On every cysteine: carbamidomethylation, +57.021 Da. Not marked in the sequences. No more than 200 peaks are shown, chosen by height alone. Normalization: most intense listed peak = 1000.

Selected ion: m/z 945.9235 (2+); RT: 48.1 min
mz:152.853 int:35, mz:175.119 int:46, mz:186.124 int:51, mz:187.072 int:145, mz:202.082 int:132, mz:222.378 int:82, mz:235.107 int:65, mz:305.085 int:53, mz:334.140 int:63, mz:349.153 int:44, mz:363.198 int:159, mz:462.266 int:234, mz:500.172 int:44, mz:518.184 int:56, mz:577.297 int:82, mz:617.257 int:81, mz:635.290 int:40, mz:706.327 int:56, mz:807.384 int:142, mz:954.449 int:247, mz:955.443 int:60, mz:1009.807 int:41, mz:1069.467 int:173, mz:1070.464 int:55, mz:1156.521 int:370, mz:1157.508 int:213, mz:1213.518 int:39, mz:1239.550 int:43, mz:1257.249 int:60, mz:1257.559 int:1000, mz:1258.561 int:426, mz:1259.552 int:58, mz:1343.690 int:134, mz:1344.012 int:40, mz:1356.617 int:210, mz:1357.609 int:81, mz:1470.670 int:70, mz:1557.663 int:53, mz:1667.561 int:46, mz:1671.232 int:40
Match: GEFSNVTSDFTEDVSTR, probability 99%
Modifications: none
Chemical formula: C79H119N21O33
Calculated mass: 1889.8279 Da
Intensity explained: 79%
Cleavages seen: 14 of 16
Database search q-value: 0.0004
Organism: Sordaria macrospora
Observed mass: 1889.832 Da
Fragment assignments: 1257.56 [y11] | 1258.56 [y11 iso1] | 1156.52 [y10] | 954.45 [y8] | 462.27 [y4] | 1356.62 [y12] | 1069.47 [y9] | 363.20 [y3] | 187.07 [b2] | 807.38 [y7] | 202.08 [int SN] | 577.30 [y5] | 617.26 [b6-NH3] | 1357.61 [y12 iso1] | 1470.67 [y13] | 235.11 [int FS] | 334.14 [b3] | 706.33 [y6] | 518.18 [b5-NH3] | 1070.46 [y9 iso1] | 175.12 [y1] | 349.15 [int FSN] | 1239.55 [y11-H2O]

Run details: Organism of origin: Sordaria macrospora. Experimental condition: genotype: wild type; medium: SWG medium. For digestion, trypsin was used. How were the spectra acquired? On Q Exactive HF, using HCD.